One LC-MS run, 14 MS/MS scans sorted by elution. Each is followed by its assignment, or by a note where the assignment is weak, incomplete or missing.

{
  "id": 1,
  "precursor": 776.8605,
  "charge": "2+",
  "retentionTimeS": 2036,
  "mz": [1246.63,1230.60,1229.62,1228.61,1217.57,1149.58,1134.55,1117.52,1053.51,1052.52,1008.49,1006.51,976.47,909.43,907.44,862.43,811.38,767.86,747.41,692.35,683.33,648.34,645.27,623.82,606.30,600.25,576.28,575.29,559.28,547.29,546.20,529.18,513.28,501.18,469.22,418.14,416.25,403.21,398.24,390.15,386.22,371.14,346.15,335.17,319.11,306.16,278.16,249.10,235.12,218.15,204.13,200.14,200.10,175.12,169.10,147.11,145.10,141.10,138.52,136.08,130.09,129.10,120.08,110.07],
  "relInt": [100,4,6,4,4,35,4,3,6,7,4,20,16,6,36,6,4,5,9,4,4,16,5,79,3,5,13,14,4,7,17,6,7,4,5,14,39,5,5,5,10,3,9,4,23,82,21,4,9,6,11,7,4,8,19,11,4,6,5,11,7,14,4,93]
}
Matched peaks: none made
Suggested sequence: not identified

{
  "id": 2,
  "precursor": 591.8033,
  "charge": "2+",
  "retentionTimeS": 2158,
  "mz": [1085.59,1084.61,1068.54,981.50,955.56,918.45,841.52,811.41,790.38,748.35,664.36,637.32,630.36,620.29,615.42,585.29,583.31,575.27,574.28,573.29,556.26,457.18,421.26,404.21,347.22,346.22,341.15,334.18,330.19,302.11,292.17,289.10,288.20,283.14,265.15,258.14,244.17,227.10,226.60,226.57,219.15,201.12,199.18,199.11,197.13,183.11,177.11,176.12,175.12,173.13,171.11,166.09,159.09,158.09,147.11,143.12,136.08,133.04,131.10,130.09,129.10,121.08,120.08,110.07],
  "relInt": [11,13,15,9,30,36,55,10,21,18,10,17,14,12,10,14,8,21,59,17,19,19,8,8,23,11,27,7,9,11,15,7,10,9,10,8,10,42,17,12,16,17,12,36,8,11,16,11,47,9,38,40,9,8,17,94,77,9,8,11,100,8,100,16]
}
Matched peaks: y1 +F at 166.09, y2 +V at 265.15, b2 +GL at 171.11, b3 +Y at 334.18, b6 +KPA at 630.36, b7 +C(cam) at 790.38, b8 +Q at 918.45, a2 at 143.12, int(PAC(cam)QV) at 556.26, Imm-F at 120.08, Imm-C(cam) at 133.04, Imm-Y at 136.08
Suggested sequence: GLYKPAC(cam)QVF
Chance of being right: 80%
Other candidates: something else [20%]

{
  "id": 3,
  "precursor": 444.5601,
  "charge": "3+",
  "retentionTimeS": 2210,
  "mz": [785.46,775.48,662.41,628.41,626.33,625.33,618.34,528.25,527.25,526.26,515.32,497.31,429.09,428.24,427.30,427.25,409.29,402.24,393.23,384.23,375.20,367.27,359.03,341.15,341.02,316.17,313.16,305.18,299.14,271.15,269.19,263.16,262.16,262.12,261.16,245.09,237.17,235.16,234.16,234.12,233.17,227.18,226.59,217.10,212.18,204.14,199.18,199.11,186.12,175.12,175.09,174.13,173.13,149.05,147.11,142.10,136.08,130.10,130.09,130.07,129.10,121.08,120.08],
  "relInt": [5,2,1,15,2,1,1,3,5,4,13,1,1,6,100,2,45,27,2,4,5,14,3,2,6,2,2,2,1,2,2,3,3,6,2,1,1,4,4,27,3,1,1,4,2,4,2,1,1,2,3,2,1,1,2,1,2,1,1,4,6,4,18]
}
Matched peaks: y1 +K at 147.11, y2 +N at 261.16, y3 +N at 375.20, b4 at 384.23, b5 +L at 497.31, y1-H2O at 129.10, y1-NH3 at 130.09
Suggested sequence: NGLVLVDDMNNK
Chance of being right: 65%
Other candidates: something else [35%]

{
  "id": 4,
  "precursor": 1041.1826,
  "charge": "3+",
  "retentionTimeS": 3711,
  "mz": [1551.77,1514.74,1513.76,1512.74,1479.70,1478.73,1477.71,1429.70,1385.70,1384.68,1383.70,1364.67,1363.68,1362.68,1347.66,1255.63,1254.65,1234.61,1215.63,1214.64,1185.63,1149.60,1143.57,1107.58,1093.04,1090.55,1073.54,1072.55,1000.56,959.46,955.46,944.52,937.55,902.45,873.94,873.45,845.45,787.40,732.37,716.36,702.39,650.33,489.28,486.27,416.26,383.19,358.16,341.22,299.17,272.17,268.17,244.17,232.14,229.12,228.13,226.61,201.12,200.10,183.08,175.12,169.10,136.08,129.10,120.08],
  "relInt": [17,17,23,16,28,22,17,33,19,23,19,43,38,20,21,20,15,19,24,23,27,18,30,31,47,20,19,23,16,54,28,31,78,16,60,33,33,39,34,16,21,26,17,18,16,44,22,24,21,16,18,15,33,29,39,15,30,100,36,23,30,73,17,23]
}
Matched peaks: y1 +R at 175.12, y4 +NSL at 489.28, y6 +NV at 702.39, y9 +NAL at 1000.56, y12 +GGA at 1185.63, b2 +LN at 228.13, b6 at 650.33, b11 at 1234.61, y14-H2O at 1383.70, y14-NH3 at 1384.68, y15-NH3 at 1512.74, b8-H2O at 873.45, b17-H2O++ at 959.46
Suggested sequence: LNDGHILQDIDIEDQSEGGANALNVNSLR selected as M+1
Chance of being right: 80%
Other candidates: something else [20%]

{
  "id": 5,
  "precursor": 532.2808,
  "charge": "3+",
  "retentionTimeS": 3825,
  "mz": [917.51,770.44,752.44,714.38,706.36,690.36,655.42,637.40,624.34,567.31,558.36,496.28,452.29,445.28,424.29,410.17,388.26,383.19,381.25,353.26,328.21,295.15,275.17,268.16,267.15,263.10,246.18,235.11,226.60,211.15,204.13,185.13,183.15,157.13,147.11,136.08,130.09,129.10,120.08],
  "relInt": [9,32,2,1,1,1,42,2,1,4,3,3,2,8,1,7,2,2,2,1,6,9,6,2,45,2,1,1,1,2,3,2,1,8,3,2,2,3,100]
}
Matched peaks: y1 +K at 147.11, y2 +G at 204.13, y3 +A at 275.17, y4 +L at 388.26, y5 +G at 445.28, y6 +L at 558.36, y7 +P at 655.42, y7++ at 328.21, y8 +D at 770.44, y9 +F at 917.51, y1-H2O at 129.10, y1-NH3 at 130.09, y8-H2O at 752.44, int(LA-CO) at 157.13, int(PL-CO) at 183.15, int(LA) at 185.13, int(PL) at 211.15, int(FD-CO) at 235.11, int(FD) at 263.10, int(FF-CO) at 267.15, int(FF) at 295.15, int(PLGL) at 381.25, int(DPLG) at 383.19, int(FFD) at 410.17, int(PLGLA) at 452.29, Imm-F at 120.08, Imm-Y at 136.08
Suggested sequence: YPGGRFFDPLGLAGK
Chance of being right: 90%
Modifications: none; Monoisotopic mass: 1593.8304 Da; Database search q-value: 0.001; Residues whose order the peaks leave open: Y1-F6

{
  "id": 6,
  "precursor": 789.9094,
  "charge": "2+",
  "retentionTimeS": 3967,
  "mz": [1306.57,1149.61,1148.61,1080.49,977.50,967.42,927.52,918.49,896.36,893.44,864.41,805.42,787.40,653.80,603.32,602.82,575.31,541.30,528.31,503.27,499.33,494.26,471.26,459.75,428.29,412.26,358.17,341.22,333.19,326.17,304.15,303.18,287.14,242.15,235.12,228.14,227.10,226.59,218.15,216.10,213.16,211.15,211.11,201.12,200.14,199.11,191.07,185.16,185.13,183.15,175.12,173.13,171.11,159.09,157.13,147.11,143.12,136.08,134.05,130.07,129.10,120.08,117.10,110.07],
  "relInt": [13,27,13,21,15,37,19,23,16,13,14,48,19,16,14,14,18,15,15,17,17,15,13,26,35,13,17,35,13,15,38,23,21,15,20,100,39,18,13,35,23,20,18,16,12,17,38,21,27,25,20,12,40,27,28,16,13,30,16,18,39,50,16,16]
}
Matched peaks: y1 +D at 134.05, y2 +G at 191.07, y3 +L at 304.15, b2 +VQ at 228.14, b3 +L at 341.22, b4 +A at 412.26, b5 +E at 541.30, b7 +TY at 805.42, b8 +L at 918.49, b2-NH3 at 211.11, b7-H2O at 787.40, a2 at 200.14, int(ALG) at 242.15, int(SQA) at 287.14, int(SQAA) at 358.17, Imm-Y at 136.08
Suggested sequence: VQLAETYLSQAALGD
Chance of being right: 99%
Modifications: none; Monoisotopic mass: 1577.7937 Da; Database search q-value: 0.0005; Residues whose order the peaks leave open: V1-Q2, T6-Y7, S9-A12

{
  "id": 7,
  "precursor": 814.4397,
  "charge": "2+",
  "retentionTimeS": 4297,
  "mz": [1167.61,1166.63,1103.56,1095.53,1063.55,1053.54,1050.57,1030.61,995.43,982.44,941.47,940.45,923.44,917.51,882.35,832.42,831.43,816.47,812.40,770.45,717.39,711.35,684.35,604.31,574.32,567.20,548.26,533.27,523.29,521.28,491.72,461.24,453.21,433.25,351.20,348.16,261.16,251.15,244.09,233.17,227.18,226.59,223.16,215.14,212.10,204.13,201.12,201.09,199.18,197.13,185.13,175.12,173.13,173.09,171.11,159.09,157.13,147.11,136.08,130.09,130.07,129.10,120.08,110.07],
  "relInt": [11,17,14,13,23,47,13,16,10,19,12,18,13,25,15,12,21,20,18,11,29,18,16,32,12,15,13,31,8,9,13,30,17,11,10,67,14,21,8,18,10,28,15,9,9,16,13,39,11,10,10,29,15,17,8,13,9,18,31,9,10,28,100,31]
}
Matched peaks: y1 +K at 147.11, y2 +G at 204.13, y3 +F at 351.20, y5 +TA at 523.29, y7 +GM at 711.35, y8 +T at 812.40, y10 +LQ at 1053.54, y11 +I at 1166.63, b2 +AE at 201.09, b3 +F at 348.16, b4 +L at 461.24, b5 +I at 574.32, y1-H2O at 129.10, y1-NH3 at 130.09, y9-NH3 at 923.44, a2 at 173.09, a4 at 433.25, Imm-F at 120.08
Suggested sequence: AEFLILQTGMTAFGK selected as M+1
Chance of being right: 99%
Modifications: none; Monoisotopic mass: 1625.8487 Da; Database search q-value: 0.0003; Residues whose order the peaks leave open: A1-E2, L6-Q7, G9-M10, T11-A12

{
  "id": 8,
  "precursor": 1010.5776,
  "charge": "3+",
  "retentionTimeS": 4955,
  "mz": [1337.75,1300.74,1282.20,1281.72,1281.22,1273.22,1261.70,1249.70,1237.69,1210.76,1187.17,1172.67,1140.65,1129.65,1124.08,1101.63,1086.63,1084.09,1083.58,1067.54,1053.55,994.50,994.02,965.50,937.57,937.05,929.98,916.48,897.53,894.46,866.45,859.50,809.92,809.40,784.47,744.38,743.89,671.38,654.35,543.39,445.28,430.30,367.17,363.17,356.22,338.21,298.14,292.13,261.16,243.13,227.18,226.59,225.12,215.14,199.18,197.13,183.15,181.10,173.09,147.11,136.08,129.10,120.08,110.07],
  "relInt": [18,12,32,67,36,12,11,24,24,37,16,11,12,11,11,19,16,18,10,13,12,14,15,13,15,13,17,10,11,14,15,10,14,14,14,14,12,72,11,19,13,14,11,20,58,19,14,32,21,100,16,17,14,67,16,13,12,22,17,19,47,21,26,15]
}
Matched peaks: y1 +K at 147.11, y4 +GIL at 430.30, y5 +I at 543.39, y12 at 1210.76, y19++ at 937.05, y23++ at 1129.65, y24++ +N(deam) at 1187.17, y25++ +T at 1237.69, y26++ +S at 1281.22, y27++ +L at 1337.75, b2 +EI at 243.13, b3 +I at 356.22, b9 at 916.48, y1-H2O at 129.10, b2-H2O at 225.12, b3-H2O at 338.21, b17-NH3++ at 866.45, a2 at 215.14, Imm-H at 110.07, y26++ isotope at 1281.72
Suggested sequence: EIILSTN(deam)SGQIGVLANHAPIATAVDIGILK
Chance of being right: 45%
Other candidates: EIILSTNSGQIGVLAN(deam)HAPIATAVDIGILK [30%]; EIILSTNSGQ(deam)IGVLANHAPIATAVDIGILK [10%]; something else [15%]

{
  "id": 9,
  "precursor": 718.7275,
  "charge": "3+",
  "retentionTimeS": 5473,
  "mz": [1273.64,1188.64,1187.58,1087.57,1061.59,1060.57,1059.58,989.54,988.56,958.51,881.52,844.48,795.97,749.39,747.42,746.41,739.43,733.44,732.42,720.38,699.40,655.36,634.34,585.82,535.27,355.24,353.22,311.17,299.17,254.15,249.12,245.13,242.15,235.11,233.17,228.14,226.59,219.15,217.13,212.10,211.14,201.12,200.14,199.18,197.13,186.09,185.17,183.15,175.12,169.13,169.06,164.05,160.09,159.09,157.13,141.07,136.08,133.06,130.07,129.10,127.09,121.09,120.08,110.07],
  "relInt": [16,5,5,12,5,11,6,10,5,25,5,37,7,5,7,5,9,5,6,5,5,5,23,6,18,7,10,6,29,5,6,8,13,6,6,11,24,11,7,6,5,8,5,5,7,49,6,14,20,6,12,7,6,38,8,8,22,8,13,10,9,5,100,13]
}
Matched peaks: y1 +R at 175.12, y4 +C(cam)SI at 535.27, y5 +V at 634.34, y6 +L at 747.42, y7 +P at 844.48, y8 +N at 958.51, y9 +E at 1087.57, y10 +W at 1273.64, b2 +AN at 186.09, b3 +L at 299.17, b2-NH3 at 169.06, int(VGA) at 228.14, int(GAL) at 242.15, int(LLQ) at 355.24, Imm-W at 159.09
Suggested sequence: ANLVGALLQWENPLVC(cam)SIR selected as M+1
Chance of being right: 95%
Modifications: carbamidomethylation on C16; Monoisotopic mass: 2152.1463 Da; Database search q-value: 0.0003; Residues whose order the peaks leave open: A1-N2, V4-Q9, C16-I18

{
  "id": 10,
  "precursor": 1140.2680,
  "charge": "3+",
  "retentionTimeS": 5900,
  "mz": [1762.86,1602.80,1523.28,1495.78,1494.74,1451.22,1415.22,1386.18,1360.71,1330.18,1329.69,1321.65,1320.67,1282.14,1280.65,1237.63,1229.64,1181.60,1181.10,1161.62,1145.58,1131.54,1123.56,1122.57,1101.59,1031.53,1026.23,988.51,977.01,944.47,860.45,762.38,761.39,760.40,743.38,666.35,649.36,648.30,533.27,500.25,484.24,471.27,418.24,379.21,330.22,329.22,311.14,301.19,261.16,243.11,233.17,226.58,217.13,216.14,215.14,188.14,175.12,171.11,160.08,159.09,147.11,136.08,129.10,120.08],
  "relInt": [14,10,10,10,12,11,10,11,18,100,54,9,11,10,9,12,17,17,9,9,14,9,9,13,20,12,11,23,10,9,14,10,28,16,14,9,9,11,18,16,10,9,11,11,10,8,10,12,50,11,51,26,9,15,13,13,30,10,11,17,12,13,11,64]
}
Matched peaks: y1 +R at 175.12, y3 +KD at 418.24, y4 +D at 533.27, y5 +D at 648.30, y6 +L at 761.39, y7 +V at 860.45, y8 +Q at 988.51, y9 +L at 1101.59, y10 +Q at 1229.64, y11 +M at 1360.71, y13 +EL at 1602.80, y14 +C(cam) at 1762.86, y17++ +SLV at 1031.53, y19++ +DL at 1145.58, y20++ +A at 1181.10, y21++ +I at 1237.63, y23++ +PS at 1329.69, b2 +FL at 261.16, b7 at 760.40, b9 +PS at 944.47, y23-H2O++ at 1320.67, b7-NH3 at 743.38, a2 at 233.17, int(LG) at 171.11, int(NQ) at 243.11, Imm-F at 120.08, y20++ isotope at 1181.60, y23++ isotope at 1330.18
Suggested sequence: FLLGSNQPSIADLSLVC(cam)ELMQLQVLDDKDR selected as M+1
Chance of being right: 85%
Other candidates: FLLGSN(deam)QPSIADLSLVC(cam)ELMQLQVLDDKDR [10%]
Modifications: carbamidomethylation on C17; Monoisotopic mass: 3416.7320 Da; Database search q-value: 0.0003; Residues whose order the peaks leave open: F1-L2, L3-Q7, P8-S9, D12-L13, S14-V16, E18-L19, K28-D29

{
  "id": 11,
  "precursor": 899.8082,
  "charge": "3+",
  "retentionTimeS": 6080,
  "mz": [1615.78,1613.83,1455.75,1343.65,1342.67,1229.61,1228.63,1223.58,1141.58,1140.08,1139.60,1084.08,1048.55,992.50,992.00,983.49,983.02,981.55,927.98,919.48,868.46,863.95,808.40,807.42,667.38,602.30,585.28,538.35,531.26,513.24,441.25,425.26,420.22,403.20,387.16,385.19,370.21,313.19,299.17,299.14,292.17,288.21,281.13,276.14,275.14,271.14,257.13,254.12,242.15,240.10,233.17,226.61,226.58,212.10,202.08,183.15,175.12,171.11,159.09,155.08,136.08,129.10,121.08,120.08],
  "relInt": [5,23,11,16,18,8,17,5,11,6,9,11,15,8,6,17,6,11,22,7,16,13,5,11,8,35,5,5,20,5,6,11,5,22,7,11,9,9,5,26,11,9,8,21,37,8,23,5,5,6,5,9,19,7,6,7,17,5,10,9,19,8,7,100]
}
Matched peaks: y1 +R at 175.12, y2 +L at 288.21, y3 +H at 425.26, y4 +L at 538.35, y5 +E at 667.38, y7 +SN at 868.46, y8 +L at 981.55, y10 +SC(cam) at 1228.63, y11 +N at 1342.67, y12 +L at 1455.75, y14 +GT at 1613.83, y14++ at 807.42, y15++ +I at 863.95, y17++ +GA at 927.98, y18++ +Q at 992.00, y19++ +L at 1048.55, y20++ +A at 1084.08, b2 +(fo)-VF at 275.14, b3 +Q at 403.20, b4 +Q at 531.26, b5 +A at 602.30, b11 at 1141.58, y17-NH3++ at 919.48, y18-H2O++ at 983.02, y18-NH3++ at 983.49, y21-NH3++ at 1139.60, b2-H2O at 257.13, b3-H2O at 385.19, b4-H2O at 513.24, b5-NH3 at 585.28, int(IG) at 171.11, int(NS) at 202.08, int(LQ) at 242.15, int(FQ) at 276.14, int(LQG) at 299.17, int(QAL) at 313.19, int(ALQG) at 370.21, int(QQAL) at 441.25, Imm-F at 120.08, y18++ isotope at 992.50
Suggested sequence: (fo)-VFQQALQGAIGTLNSC(cam)LSNELHLR
Chance of being right: 85%
Other candidates: something else [15%]
Modifications: formylation on the N-terminus and carbamidomethylation on C16; Monoisotopic mass: 2696.3704 Da; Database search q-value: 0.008; Residues whose order the peaks leave open: V1-F2, G8-A9, S15-C16, S18-N19

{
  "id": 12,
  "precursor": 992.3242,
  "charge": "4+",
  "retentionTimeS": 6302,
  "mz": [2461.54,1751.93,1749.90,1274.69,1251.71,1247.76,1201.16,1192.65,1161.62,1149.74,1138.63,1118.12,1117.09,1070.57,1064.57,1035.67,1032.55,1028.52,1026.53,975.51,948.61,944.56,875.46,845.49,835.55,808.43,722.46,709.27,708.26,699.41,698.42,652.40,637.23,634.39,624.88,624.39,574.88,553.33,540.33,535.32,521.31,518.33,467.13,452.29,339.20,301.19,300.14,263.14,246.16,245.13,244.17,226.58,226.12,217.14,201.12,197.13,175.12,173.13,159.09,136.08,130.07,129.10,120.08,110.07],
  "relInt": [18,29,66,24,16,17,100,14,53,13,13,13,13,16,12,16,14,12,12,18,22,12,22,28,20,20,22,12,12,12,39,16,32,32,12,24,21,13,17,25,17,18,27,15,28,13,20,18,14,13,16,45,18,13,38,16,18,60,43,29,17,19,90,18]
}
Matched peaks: y1 +R at 175.12, y14 at 1749.90, y14++ at 875.46, y16++ +TV at 975.51, y19++ +GLL at 1117.09, y21++ +PA at 1201.16, b2 +TV at 201.12, b10 at 1035.67, b10++ at 518.33, b11++ +L at 574.88, y21-NH3++ at 1192.65, a2 at 173.13, int(PAG) at 226.12, int(PAGL) at 339.20, int(PAGLL) at 452.29, Imm-F at 120.08
Suggested sequence: TVPNKLLGVLLMVSVPAGLLTVPFLENVNKFQNPFR selected as M+1
Chance of being right: 60%
Other candidates: something else [40%]

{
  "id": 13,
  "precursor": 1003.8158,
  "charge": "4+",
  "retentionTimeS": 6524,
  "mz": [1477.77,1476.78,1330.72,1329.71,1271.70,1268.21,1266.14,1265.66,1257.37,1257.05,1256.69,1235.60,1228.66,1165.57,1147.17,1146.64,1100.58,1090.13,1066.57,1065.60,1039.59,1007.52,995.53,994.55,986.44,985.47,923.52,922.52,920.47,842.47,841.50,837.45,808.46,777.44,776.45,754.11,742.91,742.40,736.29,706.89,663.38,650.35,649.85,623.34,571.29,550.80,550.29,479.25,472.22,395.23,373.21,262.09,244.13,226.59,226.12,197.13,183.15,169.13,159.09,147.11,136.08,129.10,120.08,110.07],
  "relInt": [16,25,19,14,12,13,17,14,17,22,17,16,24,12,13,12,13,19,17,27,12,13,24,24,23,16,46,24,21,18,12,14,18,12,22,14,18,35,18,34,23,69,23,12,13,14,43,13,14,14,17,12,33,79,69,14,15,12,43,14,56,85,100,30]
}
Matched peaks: y1 +K at 147.11, y5 at 479.25, y6 +A at 550.29, y7 +I at 663.38, y8 +L at 776.45, y9 +F at 923.52, y10 +A at 994.55, y11 +A at 1065.60, y12 +Y at 1228.66, y13 +T at 1329.71, y14 +F at 1476.78, y36+++ at 1256.69, b2 +DK at 244.13, b24++ at 1268.21, y1-H2O at 129.10, b2-H2O at 226.12, int(IAST) at 373.21, Imm-H at 110.07, Imm-F at 120.08, Imm-Y at 136.08, y13 isotope at 1330.72
Suggested sequence: DKPVALSIVQARLVGLAHFSVGYIFTYAAFLIASTSGK selected as M+1
Chance of being right: 85%
Other candidates: something else [15%]
Modifications: none; Monoisotopic mass: 4010.2033 Da; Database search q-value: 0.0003; Residues whose order the peaks leave open: D1-K2, P3-I24, S34-G37

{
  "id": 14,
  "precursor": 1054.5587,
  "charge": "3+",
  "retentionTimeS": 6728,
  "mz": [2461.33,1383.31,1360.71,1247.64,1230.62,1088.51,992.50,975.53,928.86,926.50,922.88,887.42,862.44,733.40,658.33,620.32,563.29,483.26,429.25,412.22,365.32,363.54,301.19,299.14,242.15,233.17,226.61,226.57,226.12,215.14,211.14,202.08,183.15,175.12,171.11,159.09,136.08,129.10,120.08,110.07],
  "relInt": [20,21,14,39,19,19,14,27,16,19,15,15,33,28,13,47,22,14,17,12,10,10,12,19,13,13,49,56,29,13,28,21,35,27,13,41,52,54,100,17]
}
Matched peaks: y1 +R at 175.12, y5 at 563.29, y6 +G at 620.32, y7 +L at 733.40, y8 +E at 862.44, y9 +I at 975.53, y12 +NSA at 1247.64, y13 +I at 1360.71, b2 +SN at 202.08, b3 +P at 299.14, b4 +I at 412.22, b5 +A at 483.26, b10 at 1088.51, y12-NH3 at 1230.62, int(LG) at 171.11, int(PI-CO) at 183.15, int(PI) at 211.14, int(ALG) at 242.15, int(PIAF) at 429.25, Imm-F at 120.08
Suggested sequence: SNPIAFDEDVPLFALGLINSAIELGGPSFR selected as M+2
Chance of being right: 90%
Modifications: none; Monoisotopic mass: 3158.6288 Da; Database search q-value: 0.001; Residues whose order the peaks leave open: S1-N2, F6-V10, P11-L17, N19-A21, G26-F29

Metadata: The sample was sourced from Arabidopsis thaliana. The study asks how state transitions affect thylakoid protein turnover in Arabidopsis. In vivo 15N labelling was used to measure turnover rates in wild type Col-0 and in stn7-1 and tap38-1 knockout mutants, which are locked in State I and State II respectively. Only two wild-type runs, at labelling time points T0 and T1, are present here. Experimental condition: strain: Col-0; genotype: wild type; treatment: 15N metabolic labelling. The enzyme used for digestion was trypsin. Fragmentation was carried out by HCD, with Orbitrap Exploris 240 as the instrument.